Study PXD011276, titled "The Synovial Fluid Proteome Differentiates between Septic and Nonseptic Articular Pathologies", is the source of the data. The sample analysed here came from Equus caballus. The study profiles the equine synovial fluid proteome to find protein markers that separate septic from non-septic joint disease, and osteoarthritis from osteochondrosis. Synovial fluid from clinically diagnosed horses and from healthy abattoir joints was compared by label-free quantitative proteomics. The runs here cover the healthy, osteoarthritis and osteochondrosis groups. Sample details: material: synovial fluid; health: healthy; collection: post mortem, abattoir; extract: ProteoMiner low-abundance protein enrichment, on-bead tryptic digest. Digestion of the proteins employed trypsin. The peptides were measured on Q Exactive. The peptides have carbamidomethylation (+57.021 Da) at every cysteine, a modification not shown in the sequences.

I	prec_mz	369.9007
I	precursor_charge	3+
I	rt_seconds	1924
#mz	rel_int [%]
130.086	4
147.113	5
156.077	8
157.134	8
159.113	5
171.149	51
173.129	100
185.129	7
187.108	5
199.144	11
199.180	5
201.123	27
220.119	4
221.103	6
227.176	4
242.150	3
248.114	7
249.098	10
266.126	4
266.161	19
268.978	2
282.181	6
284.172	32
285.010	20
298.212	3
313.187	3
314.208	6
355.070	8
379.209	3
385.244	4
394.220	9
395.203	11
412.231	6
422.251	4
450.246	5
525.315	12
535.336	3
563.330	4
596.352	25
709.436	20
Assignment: VVSILAIQHK
Estimated confidence: almost certain, 99%
Elemental formula: C51H90N14O13
Calculated mass: 1106.6812 Da
Precursor error: -0.8 ppm
Share of listed intensity explained: 48%
Backbone bonds with an ion: 7 of 9
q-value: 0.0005
Precursor neutral mass: 1106.680 Da
Order not shown by the fragments: S3-I4
Fragment ions: y1-NH3 130.086, y1 147.113, a2 171.149, b2 199.144, y2-H2O 266.161, y2 284.172, internal ILA 298.212, internal AIQ 313.187, internal SIL 314.208, internal IQH 379.209, internal SILA 385.244, y3-H2O 394.220, y3-NH3 395.203, y3 412.231, internal AIQH 450.246, y4 525.315, y5 596.352, y6 709.436